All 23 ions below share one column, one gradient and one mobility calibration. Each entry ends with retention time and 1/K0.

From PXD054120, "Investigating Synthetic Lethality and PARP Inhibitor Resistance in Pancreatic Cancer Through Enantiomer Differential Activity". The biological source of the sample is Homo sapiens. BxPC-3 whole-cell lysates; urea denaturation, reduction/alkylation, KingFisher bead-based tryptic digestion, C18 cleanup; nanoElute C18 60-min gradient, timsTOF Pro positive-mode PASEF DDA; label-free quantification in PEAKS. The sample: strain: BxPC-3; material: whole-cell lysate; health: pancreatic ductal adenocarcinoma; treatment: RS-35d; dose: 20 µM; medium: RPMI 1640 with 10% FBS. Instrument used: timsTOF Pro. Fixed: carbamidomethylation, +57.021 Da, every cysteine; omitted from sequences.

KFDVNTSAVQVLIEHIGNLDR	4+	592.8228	51.7	0.875
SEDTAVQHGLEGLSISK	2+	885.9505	31.1	1.116
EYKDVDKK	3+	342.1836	6.5	0.661
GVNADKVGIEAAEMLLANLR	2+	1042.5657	56.3	1.223
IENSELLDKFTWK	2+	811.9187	39.2	1.072
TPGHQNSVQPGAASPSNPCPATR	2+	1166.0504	17.2	1.188
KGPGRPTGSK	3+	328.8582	4.3	0.708
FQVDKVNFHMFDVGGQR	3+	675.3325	38.8	0.874
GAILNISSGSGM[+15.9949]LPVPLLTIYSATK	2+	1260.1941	57.7	1.363
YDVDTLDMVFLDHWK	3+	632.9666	52.4	0.918
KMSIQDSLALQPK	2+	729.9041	29.3	1.025
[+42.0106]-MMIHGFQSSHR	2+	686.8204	28.1	1.011
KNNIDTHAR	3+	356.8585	6.5	0.694
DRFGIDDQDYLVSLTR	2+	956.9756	43.6	1.145
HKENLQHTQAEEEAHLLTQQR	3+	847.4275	20.5	1.021
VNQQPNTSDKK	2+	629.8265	7.1	0.917
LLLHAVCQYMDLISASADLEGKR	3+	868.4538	50.7	1.132
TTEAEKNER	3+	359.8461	4.9	0.720
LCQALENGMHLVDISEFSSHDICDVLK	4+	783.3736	49.8	1.050
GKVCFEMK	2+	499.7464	18.2	0.838
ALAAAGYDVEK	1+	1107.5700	23.3	1.091
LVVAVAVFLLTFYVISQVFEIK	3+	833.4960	58.9	1.096
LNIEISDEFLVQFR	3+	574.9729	58.8	0.839